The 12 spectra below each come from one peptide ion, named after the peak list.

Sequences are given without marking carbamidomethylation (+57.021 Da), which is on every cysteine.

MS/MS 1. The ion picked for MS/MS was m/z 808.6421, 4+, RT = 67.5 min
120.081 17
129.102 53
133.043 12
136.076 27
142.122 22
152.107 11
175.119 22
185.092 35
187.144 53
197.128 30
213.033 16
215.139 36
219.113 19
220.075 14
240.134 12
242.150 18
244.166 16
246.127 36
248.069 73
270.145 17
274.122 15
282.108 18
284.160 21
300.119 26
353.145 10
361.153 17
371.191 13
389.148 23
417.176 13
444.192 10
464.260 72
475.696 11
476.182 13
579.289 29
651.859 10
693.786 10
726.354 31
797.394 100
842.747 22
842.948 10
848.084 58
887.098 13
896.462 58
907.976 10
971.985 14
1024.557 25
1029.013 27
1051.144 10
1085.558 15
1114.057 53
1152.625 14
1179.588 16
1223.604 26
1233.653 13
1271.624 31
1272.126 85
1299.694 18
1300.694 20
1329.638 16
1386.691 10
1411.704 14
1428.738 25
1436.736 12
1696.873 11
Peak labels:
y7 797.394
y22^2 13C 1272.126
internal SC 248.069
y4 464.260
y8 896.462
y22^3 848.084
a2 187.144
y19^2 1114.057
b2 215.139
internal CI-28 246.127
internal PS 185.092
y22^2 1271.624
y6 726.354
b2-18 197.128
y5 579.289
y17^2 1029.013
internal DPS 300.119
y12 1428.738
y9 1024.557
internal CID 389.148
y1 175.119
b3-18 284.160
y11 13C 1300.694
internal AF 219.113
y11 1299.694
internal DPS-18 282.108
internal SCI 361.153
immonium F 120.081
y20^2 1179.588
internal CI 274.122
y18^2 1085.558
y10 1152.625
y16^2 971.985
y12-17 1411.704
internal SC-28 220.075
internal SCID 476.182
immonium C(cam) 133.043
b4-18 444.192
y14^2 842.948
ID: LTSCIDPSMGLNEEQKEFQKVAFDFAAR
Estimated confidence: near certain
Other candidates: none

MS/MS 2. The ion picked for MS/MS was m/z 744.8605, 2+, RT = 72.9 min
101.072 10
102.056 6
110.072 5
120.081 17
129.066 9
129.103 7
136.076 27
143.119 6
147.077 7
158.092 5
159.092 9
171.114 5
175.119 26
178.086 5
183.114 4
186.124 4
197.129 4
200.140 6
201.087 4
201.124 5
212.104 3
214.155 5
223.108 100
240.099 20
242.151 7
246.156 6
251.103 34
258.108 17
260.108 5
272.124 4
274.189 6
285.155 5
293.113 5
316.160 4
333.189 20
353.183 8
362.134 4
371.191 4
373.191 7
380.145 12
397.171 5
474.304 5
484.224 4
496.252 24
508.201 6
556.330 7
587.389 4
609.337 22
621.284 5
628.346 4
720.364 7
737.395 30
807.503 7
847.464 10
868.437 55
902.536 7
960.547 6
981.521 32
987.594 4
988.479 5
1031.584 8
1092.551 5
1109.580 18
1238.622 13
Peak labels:
a2 223.108
y7 868.437
b2 251.103
y8 981.521
y6 737.395
immonium Y 136.076
y1 175.119
y4 496.252
y5 609.337
y3 333.189
internal EQ-18 240.099
y9 1109.580
internal EQ 258.108
y10 1238.622
b3 380.145
immonium Q 101.072
internal EQL-18 353.183
internal QL 242.151
internal QLM 373.191
y6-17 720.364
immonium E 102.056
b4 508.201
y2 246.156
y9-17 1092.551
internal MQ 260.108
b5 621.284
internal QL-28 214.155
internal YE 293.113
y1-17 158.092
internal EQL 371.191
y3-17 316.160
b3-18 362.134
ID: SYEQLMQLYSAR
Estimated confidence: near certain
Other candidates: none

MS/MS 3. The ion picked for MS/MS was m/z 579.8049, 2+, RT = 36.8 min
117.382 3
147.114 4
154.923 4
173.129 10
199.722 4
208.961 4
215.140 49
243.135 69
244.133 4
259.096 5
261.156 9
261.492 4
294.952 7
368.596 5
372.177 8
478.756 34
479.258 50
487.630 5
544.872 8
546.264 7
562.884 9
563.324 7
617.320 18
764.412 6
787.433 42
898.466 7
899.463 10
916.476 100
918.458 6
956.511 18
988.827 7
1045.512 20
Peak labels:
y8 916.476
b2 243.135
a2 215.140
y7 787.433
y9 1045.512
y5 617.320
y2 261.156
b3 372.177
y2-17 244.133
y1 147.114
ID: IEEGLDQINK
Estimated confidence: very likely
Other candidates: none

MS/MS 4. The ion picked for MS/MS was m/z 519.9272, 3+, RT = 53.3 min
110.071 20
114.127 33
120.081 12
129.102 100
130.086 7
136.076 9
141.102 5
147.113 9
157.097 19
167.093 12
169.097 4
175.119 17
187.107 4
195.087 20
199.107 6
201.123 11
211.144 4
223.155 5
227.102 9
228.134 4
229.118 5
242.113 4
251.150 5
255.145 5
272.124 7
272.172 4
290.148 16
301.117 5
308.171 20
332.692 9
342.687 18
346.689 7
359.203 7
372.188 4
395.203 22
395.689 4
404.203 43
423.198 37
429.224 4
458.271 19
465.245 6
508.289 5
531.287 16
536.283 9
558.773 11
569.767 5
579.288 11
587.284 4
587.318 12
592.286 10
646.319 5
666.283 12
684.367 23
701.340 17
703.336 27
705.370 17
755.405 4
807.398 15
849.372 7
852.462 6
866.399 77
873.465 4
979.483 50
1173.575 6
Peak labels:
a2 129.102
y7 866.399
y8 979.483
internal DLGH 423.198
y6 703.336
internal LGH 308.171
internal GH 195.087
immonium H 110.071
b2 157.097
y12^2 701.340
y1 175.119
y4 531.287
b6^2 290.148
internal GH-28 167.093
y9^2 558.773
b6 579.288
internal DL-28 201.123
immonium Y 136.076
b3 272.124
y7-17 849.372
b7^2 346.689
y5 646.319
internal HI-28 223.155
internal DL 229.118
internal HI 251.150
y10^2 587.284
internal NL 228.134
ID: GVDLGHIYGDNLER
Estimated confidence: near certain
Other candidates: none

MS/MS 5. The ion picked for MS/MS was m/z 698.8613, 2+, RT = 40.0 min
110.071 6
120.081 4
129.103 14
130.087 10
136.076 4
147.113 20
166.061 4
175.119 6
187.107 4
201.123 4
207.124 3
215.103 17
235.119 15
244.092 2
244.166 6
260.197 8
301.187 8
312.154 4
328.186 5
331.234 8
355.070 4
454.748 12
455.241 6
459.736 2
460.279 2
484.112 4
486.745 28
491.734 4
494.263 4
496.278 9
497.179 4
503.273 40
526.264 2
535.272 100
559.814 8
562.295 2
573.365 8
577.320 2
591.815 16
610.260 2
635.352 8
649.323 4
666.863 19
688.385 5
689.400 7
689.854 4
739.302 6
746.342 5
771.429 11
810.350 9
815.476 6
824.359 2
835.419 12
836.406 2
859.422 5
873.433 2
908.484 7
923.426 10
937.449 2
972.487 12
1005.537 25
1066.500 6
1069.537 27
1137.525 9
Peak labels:
y9^2 535.272
y9-64^2 503.273
y8^2 486.745
y9 1069.537
y9-64 1005.537
y1 147.113
parent-64^2 666.863
b2 215.103
y10^2 591.815
internal PH 235.119
y1-18 129.103
y8-64^2 454.748
y8 972.487
y7 835.419
y7-64 771.429
y1-17 130.087
b10 1137.525
y5 573.365
y2 260.197
y3 331.234
y10-64^2 559.814
y8-64 908.484
b9 1066.500
immonium H 110.071
b3 328.186
y6 688.385
internal PHM(ox)D 497.179
parent-18^2 689.854
y11^2 649.323
a2 187.107
internal PH-28 207.124
y4 460.279
y9-18^2 526.264
b8 937.449
b7 824.359
b5 562.295
ID: VDIPHM(ox)DIEALK
Estimated confidence: near certain
Other candidates: none

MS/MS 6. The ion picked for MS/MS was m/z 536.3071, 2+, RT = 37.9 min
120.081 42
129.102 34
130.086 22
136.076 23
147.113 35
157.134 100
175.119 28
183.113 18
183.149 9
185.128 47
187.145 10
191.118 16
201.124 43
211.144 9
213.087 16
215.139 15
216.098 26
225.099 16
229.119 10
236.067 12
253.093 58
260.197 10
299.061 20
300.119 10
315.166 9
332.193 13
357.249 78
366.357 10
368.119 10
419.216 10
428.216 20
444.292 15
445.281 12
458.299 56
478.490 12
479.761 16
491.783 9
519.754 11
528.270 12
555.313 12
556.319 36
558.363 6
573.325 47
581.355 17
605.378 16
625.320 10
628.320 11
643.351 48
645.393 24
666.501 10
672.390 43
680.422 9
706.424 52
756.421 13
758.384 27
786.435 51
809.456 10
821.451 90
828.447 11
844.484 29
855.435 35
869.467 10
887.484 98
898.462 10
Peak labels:
a2 157.134
y8 887.484
y3 357.249
y4 458.299
y7 786.435
b2 185.128
y5 573.325
y6 672.390
y1 147.113
y1-18 129.102
y1-17 130.086
y5-18 555.313
y8-18 869.467
y2 260.197
internal TNV 315.166
y9-18^2 491.783
ID: ALTNVDTPLK
Estimated confidence: near certain
Other candidates: none

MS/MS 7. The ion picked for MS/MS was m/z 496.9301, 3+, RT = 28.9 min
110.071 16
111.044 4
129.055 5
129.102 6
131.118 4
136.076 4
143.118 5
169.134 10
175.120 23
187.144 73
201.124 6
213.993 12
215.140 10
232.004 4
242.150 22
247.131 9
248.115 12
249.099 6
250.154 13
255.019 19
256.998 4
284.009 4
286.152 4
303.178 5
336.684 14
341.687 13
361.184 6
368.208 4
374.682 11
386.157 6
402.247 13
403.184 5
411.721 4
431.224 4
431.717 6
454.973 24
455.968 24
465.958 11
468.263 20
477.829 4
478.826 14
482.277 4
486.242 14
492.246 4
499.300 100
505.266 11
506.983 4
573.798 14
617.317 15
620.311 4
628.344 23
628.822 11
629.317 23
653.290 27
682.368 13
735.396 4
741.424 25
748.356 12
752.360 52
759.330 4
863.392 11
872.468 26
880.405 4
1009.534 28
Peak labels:
y4 499.300
a2 187.144
y8 1009.534
y7 872.468
y6 741.424
y1 175.120
y10-17^2 629.317
y5 628.344
internal LQ 242.150
immonium H 110.071
b5 617.317
y9^2 573.798
y4^2 250.154
y3 402.247
b6 748.356
y10-18^2 628.822
b6^2 374.682
y8^2 505.266
b2 215.140
internal QHH 403.184
y2 303.178
y2-17 286.152
y4-17 482.277
b7^2 431.224
ID: TLQHHMLEPVQR
Estimated confidence: near certain
Other candidates: none

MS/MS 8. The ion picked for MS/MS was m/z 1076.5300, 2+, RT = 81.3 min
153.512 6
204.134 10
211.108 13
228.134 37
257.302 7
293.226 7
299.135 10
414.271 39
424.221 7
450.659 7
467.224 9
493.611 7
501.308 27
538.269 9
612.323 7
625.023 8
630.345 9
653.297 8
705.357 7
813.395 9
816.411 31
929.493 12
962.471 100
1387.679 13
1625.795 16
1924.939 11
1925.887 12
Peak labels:
y20^2 962.471
y4 414.271
b2 228.134
y8 816.411
y5 501.308
y16 1625.795
b2-17 211.108
y9 929.493
y2 204.134
internal PSGG 299.135
internal PSGGPA 467.224
y16^2 813.395
y6 630.345
ID: VQPSGGPAADQDVLGEESPLGK via the M+1 peak
Estimated confidence: very likely
Other candidates: none

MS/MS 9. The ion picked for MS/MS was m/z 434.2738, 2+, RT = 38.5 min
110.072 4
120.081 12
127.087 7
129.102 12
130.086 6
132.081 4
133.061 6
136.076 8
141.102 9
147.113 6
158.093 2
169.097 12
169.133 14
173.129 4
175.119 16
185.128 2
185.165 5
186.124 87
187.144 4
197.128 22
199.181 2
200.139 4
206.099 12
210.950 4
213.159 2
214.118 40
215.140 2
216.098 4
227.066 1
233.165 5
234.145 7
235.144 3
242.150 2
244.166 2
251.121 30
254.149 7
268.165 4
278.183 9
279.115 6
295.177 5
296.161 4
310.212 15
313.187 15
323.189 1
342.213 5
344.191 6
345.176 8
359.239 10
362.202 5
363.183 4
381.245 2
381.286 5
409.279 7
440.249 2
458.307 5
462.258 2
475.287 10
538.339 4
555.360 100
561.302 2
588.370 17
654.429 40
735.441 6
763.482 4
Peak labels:
y5 555.360
a2 186.124
b2 214.118
y6 654.429
internal VP 197.128
y1 175.119
internal PVI 310.212
b3 313.187
internal VP-28 169.133
y3 359.239
y5^2 278.183
internal VPVI 409.279
y4 458.307
internal VI-28 185.165
y3-17 342.213
b3-18 295.177
b3-17 296.161
y5-17 538.339
y1-17 158.093
internal IA 185.128
internal VI 213.159
ID: NVVPVIAR
Estimated confidence: near certain
Other candidates: none

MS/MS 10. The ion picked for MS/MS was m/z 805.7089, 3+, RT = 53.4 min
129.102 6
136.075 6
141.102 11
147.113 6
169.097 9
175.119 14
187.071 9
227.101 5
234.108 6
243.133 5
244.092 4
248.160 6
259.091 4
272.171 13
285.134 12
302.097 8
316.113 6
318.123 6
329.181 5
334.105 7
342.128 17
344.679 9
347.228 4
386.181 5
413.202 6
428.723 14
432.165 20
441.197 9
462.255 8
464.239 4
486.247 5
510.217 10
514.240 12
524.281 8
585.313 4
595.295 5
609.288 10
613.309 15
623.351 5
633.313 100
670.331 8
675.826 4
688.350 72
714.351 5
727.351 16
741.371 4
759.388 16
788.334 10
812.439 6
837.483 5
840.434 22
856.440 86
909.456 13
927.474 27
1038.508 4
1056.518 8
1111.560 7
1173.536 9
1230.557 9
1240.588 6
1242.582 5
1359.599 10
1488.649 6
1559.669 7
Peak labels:
y8 856.440
y6 688.350
b10 927.474
b9 840.434
internal PED 342.128
b8 727.351
y7 759.388
b6 613.309
y8^2 428.723
b10-18 909.456
b5 514.240
b2 285.134
internal AP-28 141.102
internal PAPED 510.217
b14 1359.599
internal PAPEDV 609.288
internal AP 169.097
internal PEDV 441.197
internal GE 187.071
b13 1230.557
y6^2 344.679
b12 1173.536
y10 1056.518
internal DGE 302.097
y4 462.255
b7 670.331
internal SMD 334.105
b16 1559.669
y1 147.113
y1-18 129.102
a9 812.439
internal GEE 316.113
b15 1488.649
y2 248.160
b6-18 595.295
y12 1242.582
b3 386.181
a5 486.247
internal PE 227.101
internal TGAV 329.181
internal EE 259.091
y3 347.228
b10^2 464.239
y10-18 1038.508
y7-18 741.371
a6 585.313
ID: FHTGAVGGLSMDGEEAPAPEDVTK
Estimated confidence: near certain
Other candidates: none

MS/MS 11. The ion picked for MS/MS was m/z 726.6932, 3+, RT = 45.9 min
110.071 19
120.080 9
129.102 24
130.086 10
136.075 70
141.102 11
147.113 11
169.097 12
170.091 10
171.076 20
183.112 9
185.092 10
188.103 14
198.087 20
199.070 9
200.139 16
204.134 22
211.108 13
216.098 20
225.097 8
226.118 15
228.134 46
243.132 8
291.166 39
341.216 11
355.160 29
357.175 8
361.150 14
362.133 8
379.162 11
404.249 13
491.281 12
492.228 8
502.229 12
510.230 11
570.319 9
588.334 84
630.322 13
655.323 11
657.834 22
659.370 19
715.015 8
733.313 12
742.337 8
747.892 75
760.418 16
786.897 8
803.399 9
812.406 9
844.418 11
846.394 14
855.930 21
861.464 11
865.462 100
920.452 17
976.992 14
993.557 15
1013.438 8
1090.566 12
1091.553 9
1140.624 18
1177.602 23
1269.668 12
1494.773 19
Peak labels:
y6 588.334
immonium Y 136.075
y3 291.166
y1-18 129.102
y13 1177.602
y2 204.134
y14^2 657.834
b2 216.098
b2-18 198.087
immonium H 110.071
y7 659.370
y8 760.418
a2 188.103
b3-18 361.150
b8-18 846.394
y4 404.249
b7-18 733.313
internal AP 169.097
y5 491.281
y12 1090.566
y1 147.113
internal AP-28 141.102
y9 861.464
b3 379.162
internal PS 185.092
y1-17 130.086
b2-17 199.070
y6-18 570.319
internal TAPS 357.175
b3-17 362.133
b9-18^2 492.228
internal HS 225.097
ID: QSYLDSGIHSGATTTAPSLSGK
Estimated confidence: near certain
Other candidates: none

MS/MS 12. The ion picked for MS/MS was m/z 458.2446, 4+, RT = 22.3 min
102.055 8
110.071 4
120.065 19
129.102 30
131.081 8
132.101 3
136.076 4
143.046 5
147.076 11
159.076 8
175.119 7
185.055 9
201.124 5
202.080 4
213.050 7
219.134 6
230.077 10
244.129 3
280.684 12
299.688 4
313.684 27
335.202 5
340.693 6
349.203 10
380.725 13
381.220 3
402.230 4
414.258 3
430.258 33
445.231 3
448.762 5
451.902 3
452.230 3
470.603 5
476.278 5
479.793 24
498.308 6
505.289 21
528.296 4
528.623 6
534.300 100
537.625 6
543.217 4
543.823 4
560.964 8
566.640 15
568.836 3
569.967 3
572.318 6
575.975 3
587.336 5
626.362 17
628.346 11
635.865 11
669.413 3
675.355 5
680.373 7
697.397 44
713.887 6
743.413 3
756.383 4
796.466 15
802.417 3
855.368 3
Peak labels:
y14^3 534.300
y7^2 430.258
y8^2 479.793
y13^3 505.289
y6^2 380.725
y4^2 280.684
y11^2 635.865
b2 230.077
immonium E 102.055
b2-17 213.050
y1 175.119
y15^3 572.318
y10^2 587.336
y12^3 476.278
a2 202.080
y9^2 543.823
b5-17 543.217
y6-17 743.413
ID: DNSSRPSQVVAETRKR
Estimated confidence: near certain
Other candidates: none

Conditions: Sample source (organism): Homo sapiens. Peptide fragmentation: HCD.